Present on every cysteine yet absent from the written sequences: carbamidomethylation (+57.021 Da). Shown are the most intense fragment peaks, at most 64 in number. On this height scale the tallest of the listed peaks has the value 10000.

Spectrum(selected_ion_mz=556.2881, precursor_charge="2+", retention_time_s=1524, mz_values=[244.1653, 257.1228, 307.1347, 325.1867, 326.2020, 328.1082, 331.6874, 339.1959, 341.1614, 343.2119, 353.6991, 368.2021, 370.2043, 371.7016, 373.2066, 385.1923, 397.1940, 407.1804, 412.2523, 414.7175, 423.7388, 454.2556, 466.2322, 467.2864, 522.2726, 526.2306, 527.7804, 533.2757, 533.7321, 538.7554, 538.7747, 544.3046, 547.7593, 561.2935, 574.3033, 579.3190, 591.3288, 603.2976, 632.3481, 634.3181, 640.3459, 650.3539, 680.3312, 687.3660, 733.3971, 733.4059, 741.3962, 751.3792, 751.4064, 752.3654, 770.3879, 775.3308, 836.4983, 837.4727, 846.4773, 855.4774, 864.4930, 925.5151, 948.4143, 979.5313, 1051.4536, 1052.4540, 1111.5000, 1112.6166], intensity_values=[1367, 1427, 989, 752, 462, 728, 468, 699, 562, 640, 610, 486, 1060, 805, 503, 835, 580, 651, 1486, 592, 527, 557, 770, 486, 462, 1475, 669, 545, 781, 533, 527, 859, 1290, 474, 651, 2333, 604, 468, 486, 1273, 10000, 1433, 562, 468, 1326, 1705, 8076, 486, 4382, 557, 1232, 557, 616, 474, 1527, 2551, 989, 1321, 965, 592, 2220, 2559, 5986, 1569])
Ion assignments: 423.7388 b9-H2O^2, 466.2322 b5, 579.3190 b6, 632.3481 b7-H2O, 650.3539 b7, 733.3971 b8-H2O, 751.4064 b8, 846.4773 b9-H2O, 864.4930 b9
Proposed sequence: TVHGALATLND
Match probability: 0.99
Modifications: none
Molecular formula: C47H78N14O17
Precursor mass error: -4.8 ppm
Matched intensity: 16%
Cleavages seen: 5 of 10
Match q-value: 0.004
Specificity: one end was not made by the enzyme
Order not shown by the fragments: T1-A5, N10-D11

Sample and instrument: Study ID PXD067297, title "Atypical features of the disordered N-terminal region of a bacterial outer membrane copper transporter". Material from Caulobacter vibrioides NA1000 was analysed. Conditions of this sample: strain: NA1000; medium: PYE. Enzymatic digestion was performed using trypsin. The instrument in this experiment was timsTOF Pro.